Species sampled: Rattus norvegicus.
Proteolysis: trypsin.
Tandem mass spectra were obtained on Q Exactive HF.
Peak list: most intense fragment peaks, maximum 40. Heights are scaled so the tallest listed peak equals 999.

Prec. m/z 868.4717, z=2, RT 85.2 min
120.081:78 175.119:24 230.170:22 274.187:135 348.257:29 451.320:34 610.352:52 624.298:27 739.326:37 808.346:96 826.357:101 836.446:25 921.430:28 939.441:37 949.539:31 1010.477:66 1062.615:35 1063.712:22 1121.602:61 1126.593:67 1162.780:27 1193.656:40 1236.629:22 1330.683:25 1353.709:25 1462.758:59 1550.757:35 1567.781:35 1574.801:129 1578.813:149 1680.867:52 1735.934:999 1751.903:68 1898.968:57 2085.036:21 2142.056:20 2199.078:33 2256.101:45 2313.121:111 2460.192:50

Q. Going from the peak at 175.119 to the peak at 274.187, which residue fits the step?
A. With a residue mass of 99.068, valine (V) matches the gap of 99.068.

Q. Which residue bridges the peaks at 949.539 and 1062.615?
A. Gap: 113.076 | Match: leucine or isoleucine (L/I) | Residue mass: 113.084

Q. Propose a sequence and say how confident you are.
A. [TMTpro]-TGFPEIIMPGDVR
Reliability: very strong, 99%

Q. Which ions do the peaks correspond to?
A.
imm(F): 120.08
y1: 175.12
y2: 274.19
b3: 610.35
b5: 836.45
b6: 949.54
b7: 1062.62
y10: 1126.59
b8: 1193.66
y12: 1330.68
b11: 1462.76
precursor: 1735.93

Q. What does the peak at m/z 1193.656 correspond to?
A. It is b8 at m/z 1193.656: the first 8 residues (TGFPEIIM), charge 1+.

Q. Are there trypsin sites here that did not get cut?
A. Zero.